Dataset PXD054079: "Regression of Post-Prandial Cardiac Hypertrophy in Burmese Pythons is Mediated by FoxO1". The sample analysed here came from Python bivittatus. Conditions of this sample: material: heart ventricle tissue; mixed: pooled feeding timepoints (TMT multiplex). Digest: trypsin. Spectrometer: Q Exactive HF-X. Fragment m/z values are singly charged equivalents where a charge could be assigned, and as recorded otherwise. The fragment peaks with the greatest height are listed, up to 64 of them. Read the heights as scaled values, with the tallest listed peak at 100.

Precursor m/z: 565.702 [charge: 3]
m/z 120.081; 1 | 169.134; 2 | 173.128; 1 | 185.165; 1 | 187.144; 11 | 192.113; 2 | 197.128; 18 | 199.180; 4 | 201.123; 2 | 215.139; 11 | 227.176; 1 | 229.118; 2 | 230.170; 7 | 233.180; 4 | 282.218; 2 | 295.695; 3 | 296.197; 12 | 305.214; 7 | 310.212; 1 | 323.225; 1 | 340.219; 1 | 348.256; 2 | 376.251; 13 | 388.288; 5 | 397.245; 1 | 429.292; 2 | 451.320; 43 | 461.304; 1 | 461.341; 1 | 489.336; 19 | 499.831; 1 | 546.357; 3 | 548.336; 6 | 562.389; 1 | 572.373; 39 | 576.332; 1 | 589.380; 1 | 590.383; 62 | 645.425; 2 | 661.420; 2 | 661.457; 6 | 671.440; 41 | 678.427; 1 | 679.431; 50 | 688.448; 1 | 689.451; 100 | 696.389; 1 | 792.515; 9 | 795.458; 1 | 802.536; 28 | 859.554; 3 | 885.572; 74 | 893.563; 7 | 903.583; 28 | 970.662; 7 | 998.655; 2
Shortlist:
1. (tmtpro)-AITVLTLLDK(tmtpro) 99%
Modifications: a TMTpro tag on the N-terminus and a TMTpro tag on K10
Calculated monoisotopic mass: 1694.0839 Da
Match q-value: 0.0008
Source protein: Caveolae-associated protein 2 (CAVIN2, A0A9F2N561)
Taxon: Python bivittatus
Measured neutral mass: 1694.084 Da
Order taken from the database: L8-D9
Peak identities: 173.128 = int TV-CO; 187.144 = int IT-CO; 197.128 = int IT-H2O; 199.180 = int LL-CO; 201.123 = int TV; 215.139 = int IT; 227.176 = int LL; 229.118 = int LD; 305.214 = intact tag; 340.219 = y3^2; 348.256 = a1; 376.251 = b1; 451.320 = y1; 461.341 = a2; 489.336 = b2; 548.336 = y2-H2O; 562.389 = a3; 572.373 = b3-H2O; 590.383 = b3; 661.420 = y3-H2O; 661.457 = a4; 671.440 = b4-H2O; 679.431 = y3; 689.451 = b4; 792.515 = y4; 802.536 = b5; 885.572 = b6-H2O; 893.563 = y5; 903.583 = b6; 998.655 = b7-H2O